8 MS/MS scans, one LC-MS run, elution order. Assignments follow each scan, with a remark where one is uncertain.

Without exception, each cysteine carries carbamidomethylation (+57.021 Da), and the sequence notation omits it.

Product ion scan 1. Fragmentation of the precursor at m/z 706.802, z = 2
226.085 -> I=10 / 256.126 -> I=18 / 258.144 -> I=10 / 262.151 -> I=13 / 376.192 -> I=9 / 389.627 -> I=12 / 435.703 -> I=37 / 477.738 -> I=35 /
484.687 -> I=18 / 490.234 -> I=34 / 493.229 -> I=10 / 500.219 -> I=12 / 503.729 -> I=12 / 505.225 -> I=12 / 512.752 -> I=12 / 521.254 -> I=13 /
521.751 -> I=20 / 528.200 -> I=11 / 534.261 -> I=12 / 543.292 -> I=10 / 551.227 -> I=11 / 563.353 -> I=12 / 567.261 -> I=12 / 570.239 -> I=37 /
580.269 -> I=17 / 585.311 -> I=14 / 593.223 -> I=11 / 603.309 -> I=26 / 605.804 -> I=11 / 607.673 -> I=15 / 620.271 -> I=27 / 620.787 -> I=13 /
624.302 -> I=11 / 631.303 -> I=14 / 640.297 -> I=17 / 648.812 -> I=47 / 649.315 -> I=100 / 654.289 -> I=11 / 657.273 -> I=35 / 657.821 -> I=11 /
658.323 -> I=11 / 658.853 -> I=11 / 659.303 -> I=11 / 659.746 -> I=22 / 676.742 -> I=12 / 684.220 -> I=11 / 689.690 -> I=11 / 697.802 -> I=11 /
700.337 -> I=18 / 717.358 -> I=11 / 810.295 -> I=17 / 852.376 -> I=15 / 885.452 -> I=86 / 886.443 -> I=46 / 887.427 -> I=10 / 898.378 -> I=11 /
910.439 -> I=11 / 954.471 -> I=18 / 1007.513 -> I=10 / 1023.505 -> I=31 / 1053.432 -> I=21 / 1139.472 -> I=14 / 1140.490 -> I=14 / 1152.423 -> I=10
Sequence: SSVSS[Phospho]PANINNSR
Certainty: 0.99
Explained intensity: 35%
Peak annotations: 885.452 [y8] | 570.239 [y10²⁺] | 477.738 [y9-H3PO4²⁺] | 490.234 [y4] | 603.309 [y5] | 256.126 [b3-H2O] | 954.471 [y9-H3PO4] | 700.337 [y6-NH3] | 810.295 [b8] | 1139.472 [y10] | 585.311 [y5-H2O] | 521.254 [y10-H3PO4²⁺] | 262.151 [y2] | 624.302 [PANINN internal] | 658.323 [p-H3PO4²⁺ M+1] | 654.289 [y12-H2O²⁺] | 717.358 [y6] | 697.802 [p-H2O²⁺] | 657.821 [p-H3PO4²⁺] | 376.192 [y3]

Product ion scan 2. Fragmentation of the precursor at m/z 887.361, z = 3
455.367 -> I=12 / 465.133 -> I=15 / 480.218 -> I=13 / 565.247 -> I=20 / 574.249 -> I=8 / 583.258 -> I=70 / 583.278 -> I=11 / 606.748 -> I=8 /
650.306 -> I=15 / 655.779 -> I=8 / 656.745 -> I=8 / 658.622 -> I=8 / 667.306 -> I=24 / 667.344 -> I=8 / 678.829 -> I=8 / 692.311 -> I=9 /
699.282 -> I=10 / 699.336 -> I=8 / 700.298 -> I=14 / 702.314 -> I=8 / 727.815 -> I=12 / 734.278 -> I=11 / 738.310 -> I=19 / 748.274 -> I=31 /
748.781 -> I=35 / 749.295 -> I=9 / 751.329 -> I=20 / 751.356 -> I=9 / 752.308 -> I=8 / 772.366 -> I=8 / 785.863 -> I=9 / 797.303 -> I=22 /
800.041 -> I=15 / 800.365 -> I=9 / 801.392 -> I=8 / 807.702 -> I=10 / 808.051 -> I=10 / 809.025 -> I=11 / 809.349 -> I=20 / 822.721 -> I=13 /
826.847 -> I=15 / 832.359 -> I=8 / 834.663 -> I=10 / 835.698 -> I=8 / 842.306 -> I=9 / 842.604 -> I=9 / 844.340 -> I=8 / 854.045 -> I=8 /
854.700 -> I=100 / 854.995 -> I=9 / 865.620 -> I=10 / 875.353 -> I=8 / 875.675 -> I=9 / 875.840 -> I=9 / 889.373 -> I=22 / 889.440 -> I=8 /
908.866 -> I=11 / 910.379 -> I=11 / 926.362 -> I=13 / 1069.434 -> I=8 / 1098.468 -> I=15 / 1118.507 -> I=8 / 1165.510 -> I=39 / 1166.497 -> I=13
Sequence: AS[Phospho]PEPQRENAS[Phospho]PAPGTTAEEAM[Oxidation]SR
Certainty: 0.90
Explained intensity: 47%
Peak annotations: 854.700 [p-H3PO4³⁺] | 583.258 [y11²⁺] | 1165.510 [y11] | 748.781 [b13²⁺ M+1] | 748.274 [b13²⁺] | 667.306 [y13²⁺] | 809.349 [y7] | 738.310 [y6] | 826.847 [b16-H3PO4²⁺] | 1098.468 [y20²⁺] | 465.133 [b4] | 480.218 [y4] | 926.362 [b17²⁺] | 910.379 [y8] | 699.282 [b13-H3PO4²⁺] | 875.840 [b16²⁺] | 574.249 [y11-H2O²⁺]

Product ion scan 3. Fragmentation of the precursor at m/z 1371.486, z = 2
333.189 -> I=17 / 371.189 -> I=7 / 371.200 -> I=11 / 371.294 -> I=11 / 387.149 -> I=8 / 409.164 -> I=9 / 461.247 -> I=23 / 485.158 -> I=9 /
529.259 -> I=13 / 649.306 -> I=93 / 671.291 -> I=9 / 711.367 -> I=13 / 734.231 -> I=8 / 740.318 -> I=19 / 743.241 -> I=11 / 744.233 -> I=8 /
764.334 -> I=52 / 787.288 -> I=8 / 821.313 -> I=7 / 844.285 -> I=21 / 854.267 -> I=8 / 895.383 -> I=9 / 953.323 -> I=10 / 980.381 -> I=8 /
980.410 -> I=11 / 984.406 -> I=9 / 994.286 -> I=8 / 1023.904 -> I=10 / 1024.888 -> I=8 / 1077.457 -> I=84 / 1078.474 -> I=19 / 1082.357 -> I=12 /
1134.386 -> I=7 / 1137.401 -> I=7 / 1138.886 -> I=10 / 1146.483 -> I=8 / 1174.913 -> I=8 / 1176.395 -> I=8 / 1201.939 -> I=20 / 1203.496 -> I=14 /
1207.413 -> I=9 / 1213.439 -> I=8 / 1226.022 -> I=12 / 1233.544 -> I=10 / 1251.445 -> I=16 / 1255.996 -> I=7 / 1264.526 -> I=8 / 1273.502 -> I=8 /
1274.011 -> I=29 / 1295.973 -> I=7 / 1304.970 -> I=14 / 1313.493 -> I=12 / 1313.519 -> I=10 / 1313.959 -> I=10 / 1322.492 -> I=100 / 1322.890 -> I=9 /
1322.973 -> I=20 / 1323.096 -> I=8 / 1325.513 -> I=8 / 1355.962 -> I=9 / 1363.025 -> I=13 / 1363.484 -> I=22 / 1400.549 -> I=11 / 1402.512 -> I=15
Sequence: LQEEGGGS[Phospho]DEEETGS[Phospho]PSEDGMQSAR
Certainty: 0.95
Explained intensity: 52%
Peak annotations: 1322.492 [p-H3PO4²⁺] | 649.306 [y6] | 1077.457 [y10] | 764.334 [y7] | 461.247 [y4] | 1201.939 [y23-H3PO4²⁺] | 740.318 [b8-H3PO4] | 333.189 [y3] | 1402.512 [y13] | 1203.496 [y12-H3PO4] | 1082.357 [b10] | 980.410 [y9] | 1400.549 [b14-H3PO4] | 953.323 [b9] | 671.291 [b7] | 984.406 [b10-H3PO4] | 1146.483 [y11-H3PO4] | 387.149 [QEE internal] | 1137.401 [y22-H3PO4²⁺] | 371.189 [b3]

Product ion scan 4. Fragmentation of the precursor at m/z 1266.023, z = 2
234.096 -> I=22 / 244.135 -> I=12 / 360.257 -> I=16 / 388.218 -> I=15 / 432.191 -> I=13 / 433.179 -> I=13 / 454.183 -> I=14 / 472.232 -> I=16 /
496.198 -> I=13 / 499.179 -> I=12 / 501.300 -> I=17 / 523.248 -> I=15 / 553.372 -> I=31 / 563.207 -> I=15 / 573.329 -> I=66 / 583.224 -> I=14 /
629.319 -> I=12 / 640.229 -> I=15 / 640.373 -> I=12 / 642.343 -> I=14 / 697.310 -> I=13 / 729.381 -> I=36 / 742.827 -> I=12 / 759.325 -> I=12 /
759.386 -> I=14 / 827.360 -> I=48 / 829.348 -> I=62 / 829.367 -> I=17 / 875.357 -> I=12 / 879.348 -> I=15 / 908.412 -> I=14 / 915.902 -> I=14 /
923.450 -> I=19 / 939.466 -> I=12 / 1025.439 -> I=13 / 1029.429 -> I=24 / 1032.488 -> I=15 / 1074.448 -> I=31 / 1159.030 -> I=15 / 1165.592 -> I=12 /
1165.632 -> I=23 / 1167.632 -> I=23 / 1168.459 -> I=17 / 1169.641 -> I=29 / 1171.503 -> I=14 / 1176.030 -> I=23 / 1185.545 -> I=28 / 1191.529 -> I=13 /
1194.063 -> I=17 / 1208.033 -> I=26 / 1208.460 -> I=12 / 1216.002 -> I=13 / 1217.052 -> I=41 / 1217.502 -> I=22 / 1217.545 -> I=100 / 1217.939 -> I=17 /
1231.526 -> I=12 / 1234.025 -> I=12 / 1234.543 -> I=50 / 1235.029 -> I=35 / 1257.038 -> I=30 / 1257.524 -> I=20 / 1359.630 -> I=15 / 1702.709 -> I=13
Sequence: HTGM[Oxidation]ASIDSSAPETTSDSS[Phospho]PTLSR
Certainty: 0.80
Next best: HTGM[Oxidation]ASIDSSAPETTSDSSPTLS[Phospho]R (prob. 0.05)
Same sequence; the site is what is uncertain.
Peak annotations (first sequence): 1217.545 [p-H3PO4²⁺ M+1] | 573.329 [y5] | 829.348 [b8] | 827.360 [y7] | 1217.052 [p-H3PO4²⁺] | 729.381 [y7-H3PO4] | 1074.448 [b11] | 1257.038 [p-H2O²⁺] | 1029.429 [y9] | 1257.524 [p-NH3²⁺] | 1359.630 [y13-H3PO4] | 1032.488 [y10-H3PO4] | 1171.503 [b12] | 583.224 [b6-H2O] | 496.198 [b5-H2O] | 1702.709 [y16] | 1231.526 [y11] | 1234.025 [p-CH4SO²⁺] | 742.827 [b15-H2O²⁺]

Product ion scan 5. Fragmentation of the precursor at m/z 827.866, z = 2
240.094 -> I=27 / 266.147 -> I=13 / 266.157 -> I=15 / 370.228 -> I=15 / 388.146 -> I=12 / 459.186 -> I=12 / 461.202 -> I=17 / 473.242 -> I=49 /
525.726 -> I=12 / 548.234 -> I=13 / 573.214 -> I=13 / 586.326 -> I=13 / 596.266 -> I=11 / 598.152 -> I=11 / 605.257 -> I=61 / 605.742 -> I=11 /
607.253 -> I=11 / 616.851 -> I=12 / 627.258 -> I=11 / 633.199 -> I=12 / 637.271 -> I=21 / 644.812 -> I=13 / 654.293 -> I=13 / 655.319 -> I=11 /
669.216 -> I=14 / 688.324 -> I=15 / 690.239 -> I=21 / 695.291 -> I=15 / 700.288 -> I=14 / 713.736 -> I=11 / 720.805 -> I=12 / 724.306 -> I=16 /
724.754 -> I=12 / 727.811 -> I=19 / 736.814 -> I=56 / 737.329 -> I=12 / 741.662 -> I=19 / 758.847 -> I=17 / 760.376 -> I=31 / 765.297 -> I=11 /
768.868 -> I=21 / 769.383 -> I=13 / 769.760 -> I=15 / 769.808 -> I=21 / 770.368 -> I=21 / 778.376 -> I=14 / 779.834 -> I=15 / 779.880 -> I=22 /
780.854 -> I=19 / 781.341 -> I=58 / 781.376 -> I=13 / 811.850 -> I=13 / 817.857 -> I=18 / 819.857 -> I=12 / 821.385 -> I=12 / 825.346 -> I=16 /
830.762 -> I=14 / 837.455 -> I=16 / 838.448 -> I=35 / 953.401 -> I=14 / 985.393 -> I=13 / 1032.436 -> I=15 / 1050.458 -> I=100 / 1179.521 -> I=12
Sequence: EAFEQPQTSST[Phospho]PPR
Certainty: 0.70
Next best: EAFEQPQTSS[Phospho]TPPR (prob. 0.25)
Same sequence; the site is what is uncertain.
Peak annotations (first sequence): 1050.458 [y9] | 605.257 [b5] | 637.271 [y5] | 727.811 [y12²⁺] | 724.306 [y6] | 825.346 [y7] | 1032.436 [y9-H2O] | 953.401 [y8] | 654.293 [y11²⁺] | 525.726 [y9²⁺] | 459.186 [b4-H2O]

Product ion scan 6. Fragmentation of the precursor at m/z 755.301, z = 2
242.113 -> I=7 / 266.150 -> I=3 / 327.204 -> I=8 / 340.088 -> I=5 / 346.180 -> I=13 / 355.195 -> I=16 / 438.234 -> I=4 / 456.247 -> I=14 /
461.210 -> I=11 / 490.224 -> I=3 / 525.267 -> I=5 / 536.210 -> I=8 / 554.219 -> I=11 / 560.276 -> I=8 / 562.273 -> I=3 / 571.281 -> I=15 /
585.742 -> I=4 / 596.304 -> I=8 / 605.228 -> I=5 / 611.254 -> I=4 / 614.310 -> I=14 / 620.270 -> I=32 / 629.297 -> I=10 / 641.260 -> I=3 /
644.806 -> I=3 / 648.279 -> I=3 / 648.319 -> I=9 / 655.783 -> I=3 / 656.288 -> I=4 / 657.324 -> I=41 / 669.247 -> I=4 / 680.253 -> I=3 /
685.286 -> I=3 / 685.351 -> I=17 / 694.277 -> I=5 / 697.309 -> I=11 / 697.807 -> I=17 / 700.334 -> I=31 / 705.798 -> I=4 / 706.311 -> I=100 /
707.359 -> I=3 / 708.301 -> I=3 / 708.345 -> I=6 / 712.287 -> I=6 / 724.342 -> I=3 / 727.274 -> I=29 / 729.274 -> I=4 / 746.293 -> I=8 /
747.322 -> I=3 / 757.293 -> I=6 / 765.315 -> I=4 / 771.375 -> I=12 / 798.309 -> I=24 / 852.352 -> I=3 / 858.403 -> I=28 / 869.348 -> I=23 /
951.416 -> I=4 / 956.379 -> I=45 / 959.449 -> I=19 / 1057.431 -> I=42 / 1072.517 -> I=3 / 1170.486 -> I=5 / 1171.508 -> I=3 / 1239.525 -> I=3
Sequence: TAS[Phospho]LTSAAS[Phospho]VDGNR
Certainty: 0.95
Explained intensity: 75%
Peak annotations: 706.311 [p-H3PO4²⁺] | 956.379 [y9] | 1057.431 [y10] | 620.270 [y12-H3PO4²⁺] | 700.334 [y7-H3PO4] | 727.274 [y6] | 858.403 [y9-H3PO4] | 798.309 [y7] | 869.348 [y8] | 959.449 [y10-H3PO4] | 685.351 [b8-H3PO4] | 355.195 [b4-H3PO4] | 456.247 [b5-H3PO4] | 614.310 [b7-H3PO4] | 346.180 [y3] | 771.375 [y8-H3PO4] | 554.219 [b5] | 461.210 [y4] | 629.297 [y6-H3PO4] | 746.293 [p-H2O²⁺] | 536.210 [b5-H2O] | 560.276 [y5] | 242.113 [b3-H3PO4] | 712.287 [b7] | 694.277 [b7-H2O] | 340.088 [b3] | 951.416 [b10-H3PO4] | 669.247 [y12²⁺] | 656.288 [y13-H3PO4²⁺ M+1] | 765.315 [b8-H2O] | 1239.525 [y12-H3PO4] | 641.260 [b6] | 655.783 [y13-H3PO4²⁺] | 852.352 [b9-H3PO4]

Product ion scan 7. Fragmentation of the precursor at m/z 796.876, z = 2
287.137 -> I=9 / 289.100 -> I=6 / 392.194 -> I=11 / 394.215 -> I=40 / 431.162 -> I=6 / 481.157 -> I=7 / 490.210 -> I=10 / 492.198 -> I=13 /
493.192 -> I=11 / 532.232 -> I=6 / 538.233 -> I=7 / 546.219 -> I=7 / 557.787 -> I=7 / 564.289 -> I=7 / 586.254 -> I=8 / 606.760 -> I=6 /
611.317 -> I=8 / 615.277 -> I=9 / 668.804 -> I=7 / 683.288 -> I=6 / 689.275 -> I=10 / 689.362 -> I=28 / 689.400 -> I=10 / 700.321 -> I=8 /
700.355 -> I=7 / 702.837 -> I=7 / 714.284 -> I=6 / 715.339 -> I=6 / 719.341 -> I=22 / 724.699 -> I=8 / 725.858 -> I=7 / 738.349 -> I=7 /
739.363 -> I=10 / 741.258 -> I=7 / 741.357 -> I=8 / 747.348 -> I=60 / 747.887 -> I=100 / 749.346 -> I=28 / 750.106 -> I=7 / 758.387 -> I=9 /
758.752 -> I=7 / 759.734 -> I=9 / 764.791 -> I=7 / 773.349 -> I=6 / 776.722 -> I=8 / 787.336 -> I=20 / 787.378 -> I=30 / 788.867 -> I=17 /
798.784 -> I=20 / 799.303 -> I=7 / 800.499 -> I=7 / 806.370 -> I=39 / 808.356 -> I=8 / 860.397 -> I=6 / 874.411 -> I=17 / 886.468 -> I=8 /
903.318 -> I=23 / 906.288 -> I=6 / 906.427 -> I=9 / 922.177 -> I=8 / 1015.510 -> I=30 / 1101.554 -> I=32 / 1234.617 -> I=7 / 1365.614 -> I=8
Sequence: RAPS[Phospho]PVVSPTEMNK
Certainty: 0.90
Explained intensity: 37%
Peak annotations: 747.887 [p-H3PO4²⁺] | 394.215 [b4-H3PO4] | 806.370 [y7] | 1101.554 [y10] | 787.378 [b7] | 719.341 [y6] | 874.411 [b8] | 492.198 [b4] | 392.194 [y3] | 689.400 [b7-H3PO4] | 1365.614 [y12] | 1234.617 [b12-H3PO4]

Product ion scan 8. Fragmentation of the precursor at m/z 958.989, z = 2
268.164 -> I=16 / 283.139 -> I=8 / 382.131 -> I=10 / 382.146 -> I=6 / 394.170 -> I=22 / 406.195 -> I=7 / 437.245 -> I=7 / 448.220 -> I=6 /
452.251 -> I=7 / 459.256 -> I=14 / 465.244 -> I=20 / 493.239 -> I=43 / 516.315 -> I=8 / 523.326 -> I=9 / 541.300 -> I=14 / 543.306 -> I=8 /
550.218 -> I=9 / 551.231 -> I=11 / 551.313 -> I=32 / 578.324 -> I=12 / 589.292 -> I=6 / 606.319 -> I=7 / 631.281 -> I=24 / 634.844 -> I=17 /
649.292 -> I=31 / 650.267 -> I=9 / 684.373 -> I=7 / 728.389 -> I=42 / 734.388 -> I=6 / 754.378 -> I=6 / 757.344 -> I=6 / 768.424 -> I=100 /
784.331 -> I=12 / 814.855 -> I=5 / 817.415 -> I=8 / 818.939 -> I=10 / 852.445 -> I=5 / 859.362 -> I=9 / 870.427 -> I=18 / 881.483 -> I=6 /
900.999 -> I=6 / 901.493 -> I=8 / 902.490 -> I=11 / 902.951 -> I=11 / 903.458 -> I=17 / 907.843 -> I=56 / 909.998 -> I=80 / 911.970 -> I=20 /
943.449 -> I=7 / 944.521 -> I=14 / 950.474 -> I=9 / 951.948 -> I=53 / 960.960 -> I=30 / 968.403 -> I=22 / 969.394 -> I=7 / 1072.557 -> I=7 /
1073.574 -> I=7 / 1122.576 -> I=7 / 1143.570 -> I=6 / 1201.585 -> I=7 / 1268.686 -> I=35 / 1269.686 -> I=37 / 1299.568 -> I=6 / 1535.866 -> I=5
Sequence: S[Phospho]LTPAVPVESKPDKPSGK
Certainty: 0.80
Next best: SLT[Phospho]PAVPVESKPDKPSGK (prob. 0.10)
Same sequence; the site is what is uncertain.
Peak annotations (first sequence): 768.424 [y15²⁺] | 909.998 [p-H3PO4²⁺] | 728.389 [y7] | 1269.686 [y12 M+1] | 1268.686 [y12] | 551.313 [b6-H3PO4] | 649.292 [b6] | 631.281 [b6-H2O] | 634.844 [y12²⁺] | 268.164 [PAV internal] | 382.131 [b3] | 818.939 [y16²⁺] | 950.474 [p-NH3²⁺] | 550.218 [b5] | 516.315 [y5] | 452.251 [b5-H3PO4] | 1072.557 [y10] | 684.373 [y13²⁺] | 1535.866 [y15]

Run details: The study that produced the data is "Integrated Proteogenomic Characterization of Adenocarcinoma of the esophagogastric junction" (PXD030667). organism=Homo sapiens. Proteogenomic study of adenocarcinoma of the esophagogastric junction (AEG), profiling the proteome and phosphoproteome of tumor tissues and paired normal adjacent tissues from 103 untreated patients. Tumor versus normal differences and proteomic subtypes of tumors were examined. The peptides result from digestion with trypsin. The mass spectrometer was autoflex.